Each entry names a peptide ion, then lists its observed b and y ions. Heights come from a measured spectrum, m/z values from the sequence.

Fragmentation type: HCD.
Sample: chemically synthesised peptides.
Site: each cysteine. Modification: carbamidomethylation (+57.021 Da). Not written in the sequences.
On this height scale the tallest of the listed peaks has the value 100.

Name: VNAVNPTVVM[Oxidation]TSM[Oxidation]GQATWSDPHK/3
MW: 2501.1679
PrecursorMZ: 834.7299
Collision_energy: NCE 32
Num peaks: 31
147.113 47 y1
214.119 65 b2
284.172 4 y2
285.156 100 b3
381.224 48 y3
384.224 26 b4
496.251 6 y4
498.267 10 b5
535.257 5 y9++
583.283 11 y5
637.285 3 y11++
680.801 2 y12++
696.367 1 b7
731.325 1 y13++
769.363 20 y6
854.377 13 y15++
870.410 18 y7
903.911 10 y16++
941.448 12 y8
954.435 4 y17++
1002.961 6 y18++
1041.540 1 b10
1059.983 16 y19++
1069.506 3 y9
1126.528 15 y10
1145.036 6 y21++
1229.620 2 b12
1360.595 4 y12
1461.643 9 y13
1608.678 1 y14
1707.746 2 y15

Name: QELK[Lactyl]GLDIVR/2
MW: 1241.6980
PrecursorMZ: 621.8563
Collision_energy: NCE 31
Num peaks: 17
175.119 44 y1
274.187 18 y2
308.195 4 y5++
371.193 47 b3
387.271 47 y3
428.724 10 b7++
436.764 20 y7++
493.306 4 y8++
502.298 36 y4
615.382 18 y5
628.330 4 b5
672.404 100 y6
741.414 8 b6
856.441 42 b7
872.520 65 y7
985.604 53 y8
1114.647 7 y9

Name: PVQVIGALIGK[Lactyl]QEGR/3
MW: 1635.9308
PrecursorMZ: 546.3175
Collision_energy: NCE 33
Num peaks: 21
175.119 14 y1
197.128 3 b2
232.140 13 y2
245.124 1 y4++
325.187 19 b3
345.182 4 y5++
361.183 8 y3
373.693 2 y6++
424.255 16 b4
430.235 6 y7++
489.242 27 y4
537.340 9 b5
594.361 15 b6
665.398 36 b7
689.358 14 y5
746.379 100 y6
778.482 16 b8
859.463 27 y7
891.566 2 b9
972.547 3 y8
1100.606 2 y10

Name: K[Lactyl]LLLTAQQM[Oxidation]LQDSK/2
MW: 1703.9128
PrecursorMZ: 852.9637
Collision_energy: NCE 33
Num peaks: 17
147.113 5 y1
234.145 13 y2
314.207 76 b2
349.172 12 y3
427.292 100 b3
477.230 11 y4
540.376 5 b4
590.314 15 y5
641.423 2 b5
737.350 11 y6
865.408 8 y7
993.467 11 y8
1064.504 26 y9
1165.552 42 y10
1278.636 23 y11
1391.720 21 y12
1504.804 2 y13

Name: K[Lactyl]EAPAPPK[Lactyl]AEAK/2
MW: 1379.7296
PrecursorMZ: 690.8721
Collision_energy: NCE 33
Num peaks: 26
147.113 3 y1
218.150 5 y2
330.166 42 b2
347.193 1 y3
358.203 1 y6++
401.203 60 b3
406.729 18 y7++
418.230 4 y4
442.248 1 y8++
482.261 1 b8++
490.774 4 y9++
498.256 4 b4
526.293 3 y10++
569.293 5 b5
618.346 2 y5
666.346 7 b6
715.398 12 y6
763.398 4 b7
812.451 100 y7
883.488 13 y8
963.515 1 b8
980.541 63 y9
1034.552 1 b9
1051.578 33 y10
1163.594 2 b10
1180.621 5 y11

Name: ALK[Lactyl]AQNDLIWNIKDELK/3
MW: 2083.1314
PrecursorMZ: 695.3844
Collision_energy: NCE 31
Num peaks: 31
147.113 53 y1
185.128 59 b2
260.197 50 y2
292.674 2 b5++
349.695 4 b6++
373.226 1 y6++
385.245 100 b3
389.239 11 y3
456.282 10 b4
504.266 30 y4
520.293 10 b9++
523.287 22 y8++
579.830 7 y9++
613.332 11 b10++
632.361 28 y5
636.372 2 y10++
693.885 7 y11++
745.445 20 y6
750.906 18 y12++
813.410 16 b7
814.936 30 y13++
850.454 65 y14++
859.488 27 y7
950.512 36 y15++
1045.568 86 y8
1158.652 30 y9
1271.736 21 y10
1386.763 4 y11
1452.785 1 b12
1500.806 14 y12
1628.864 5 y13

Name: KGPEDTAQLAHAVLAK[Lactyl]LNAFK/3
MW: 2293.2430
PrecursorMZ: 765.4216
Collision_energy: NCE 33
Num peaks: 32
147.113 38 y1
183.113 11 y3++
294.181 35 y2
365.218 15 y3
414.198 6 b8++
479.261 20 y4
506.259 7 b10++
527.246 11 b5
574.788 100 b11++
592.345 21 y5
610.307 85 b12++
642.377 25 y11++
659.841 51 b13++
699.331 15 b7
716.383 28 b14++
751.902 31 b15++
792.461 19 y6
827.389 43 b8
851.960 32 b16++
863.499 38 y7
940.473 19 b9
942.023 14 y17++
965.523 11 b18++
976.583 77 y8
1001.042 17 b19++
1011.511 97 b10
1055.071 10 y19++
1075.651 56 y9
1083.581 32 y20++
1146.688 52 y10
1283.747 24 y11
1354.784 13 y12

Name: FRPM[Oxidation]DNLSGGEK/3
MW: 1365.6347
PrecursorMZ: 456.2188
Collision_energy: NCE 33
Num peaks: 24
147.113 27 y1
167.092 1 y3++
195.603 1 y4++
239.119 2 y5++
274.636 2 b4++
276.155 7 y2
304.177 43 b2
332.150 3 b5++
333.177 15 y3
389.171 7 b6++
390.198 55 y4
401.230 2 b3
445.713 4 b7++
477.230 100 y5
532.240 2 y10++
548.265 13 b4
590.314 18 y6
610.290 2 y11++
663.292 25 b5
704.357 4 y7
777.335 40 b6
819.384 4 y8
890.419 2 b7
966.420 1 y9

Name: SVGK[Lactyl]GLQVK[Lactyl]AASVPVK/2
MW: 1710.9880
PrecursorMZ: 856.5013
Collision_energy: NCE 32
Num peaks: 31
147.113 29 y1
187.108 23 b2
244.129 7 b3
246.181 5 y2
343.234 100 y3
436.266 1 y8++
442.302 8 y4
444.245 12 b4
501.267 4 b5
529.334 14 y5
549.830 1 y10++
556.819 1 b10++
592.338 2 b11++
600.372 15 y6
614.351 4 b6
635.854 1 b12++
671.409 28 y7
685.388 1 b13++
734.940 3 y13++
763.451 1 y14++
841.478 8 b8
871.525 28 y8
970.593 20 y9
1041.594 1 b9
1098.652 29 y10
1183.668 2 b11
1211.736 7 y11
1268.757 45 y12
1270.700 1 b12
1369.769 1 b13
1525.895 4 y14

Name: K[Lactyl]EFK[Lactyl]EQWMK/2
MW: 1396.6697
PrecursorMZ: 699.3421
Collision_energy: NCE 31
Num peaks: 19
147.113 79 y1
278.153 32 y2
330.166 100 b2
361.171 1 y5++
403.700 2 b5++
461.229 6 y6++
464.233 29 y3
477.234 53 b3
534.763 2 y7++
592.291 12 y4
626.289 3 b8++
677.350 8 b4
721.334 55 y5
806.393 8 b5
921.450 39 y6
934.452 12 b6
1068.518 74 y7
1120.531 1 b7
1197.561 8 y8

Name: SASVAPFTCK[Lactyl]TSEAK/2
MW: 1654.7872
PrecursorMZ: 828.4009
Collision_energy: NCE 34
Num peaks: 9
147.113 41 y1
159.076 75 b2
218.150 43 y2
246.108 100 b3
345.177 32 b4
416.214 31 b5
434.225 23 y4
535.272 44 y5
735.388 24 y6

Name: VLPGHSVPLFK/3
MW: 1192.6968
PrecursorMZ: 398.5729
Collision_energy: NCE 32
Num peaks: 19
147.113 42 y1
204.136 3 y3++
213.160 42 b2
252.663 1 y4++
294.181 33 y2
296.166 7 b6++
310.213 1 b3
345.700 2 b7++
345.713 1 y6++
407.265 3 y3
414.242 41 y7++
442.753 12 y8++
491.279 100 y9++
504.318 36 y4
547.821 10 y10++
603.386 2 y5
690.419 31 y6
827.477 4 y7
884.499 5 y8

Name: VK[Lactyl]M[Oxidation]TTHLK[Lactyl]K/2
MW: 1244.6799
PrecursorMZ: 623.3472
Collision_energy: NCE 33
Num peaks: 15
147.113 35 y1
300.192 91 b2
347.229 40 y2
393.694 8 b6++
447.227 9 b3
460.313 23 y3
473.755 8 y7++
573.813 82 y8++
597.372 27 y4
698.420 24 y5
786.381 7 b6
799.467 50 y6
899.466 15 b7
946.503 100 y7
1099.582 9 b8